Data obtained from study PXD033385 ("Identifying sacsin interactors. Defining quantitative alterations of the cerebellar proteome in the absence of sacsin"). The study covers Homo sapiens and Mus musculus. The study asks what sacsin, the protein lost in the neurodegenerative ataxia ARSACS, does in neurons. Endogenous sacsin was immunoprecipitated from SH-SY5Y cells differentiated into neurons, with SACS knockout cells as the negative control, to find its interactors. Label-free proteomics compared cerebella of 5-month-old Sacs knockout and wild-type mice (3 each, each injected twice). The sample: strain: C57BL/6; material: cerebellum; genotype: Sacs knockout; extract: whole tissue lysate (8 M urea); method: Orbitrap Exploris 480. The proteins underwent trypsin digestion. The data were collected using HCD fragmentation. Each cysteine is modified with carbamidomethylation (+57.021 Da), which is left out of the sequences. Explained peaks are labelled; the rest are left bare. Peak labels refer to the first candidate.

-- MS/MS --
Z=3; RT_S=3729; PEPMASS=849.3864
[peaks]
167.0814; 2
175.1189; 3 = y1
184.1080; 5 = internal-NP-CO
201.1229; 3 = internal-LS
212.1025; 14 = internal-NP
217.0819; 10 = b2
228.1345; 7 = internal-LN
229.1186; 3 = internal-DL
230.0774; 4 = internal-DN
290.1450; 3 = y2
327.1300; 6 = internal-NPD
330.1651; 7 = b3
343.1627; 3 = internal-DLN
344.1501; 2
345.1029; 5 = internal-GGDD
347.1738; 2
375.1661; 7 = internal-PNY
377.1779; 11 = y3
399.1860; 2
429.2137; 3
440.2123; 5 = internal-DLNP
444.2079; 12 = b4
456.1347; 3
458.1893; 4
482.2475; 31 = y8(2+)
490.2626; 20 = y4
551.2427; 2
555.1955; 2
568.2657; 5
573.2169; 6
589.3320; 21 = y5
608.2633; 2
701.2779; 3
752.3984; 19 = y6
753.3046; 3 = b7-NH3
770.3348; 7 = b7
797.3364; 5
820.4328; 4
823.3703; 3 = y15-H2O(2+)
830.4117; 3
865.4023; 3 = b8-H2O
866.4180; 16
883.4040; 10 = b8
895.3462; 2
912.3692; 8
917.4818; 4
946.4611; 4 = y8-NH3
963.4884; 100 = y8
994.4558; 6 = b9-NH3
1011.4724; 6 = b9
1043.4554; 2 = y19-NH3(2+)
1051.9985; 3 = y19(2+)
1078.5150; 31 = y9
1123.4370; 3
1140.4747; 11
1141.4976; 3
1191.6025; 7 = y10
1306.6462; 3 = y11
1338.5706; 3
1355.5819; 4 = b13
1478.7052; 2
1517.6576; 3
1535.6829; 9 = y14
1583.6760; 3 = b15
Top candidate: TDLNPDNLQGGDDLDPNYVLSS[Formyl]R
Probability: 80%
Runners-up: TDLNPDNLQGGDDLDPNYVLS[Formyl]SR, probability 5%
The fragments leave the site open.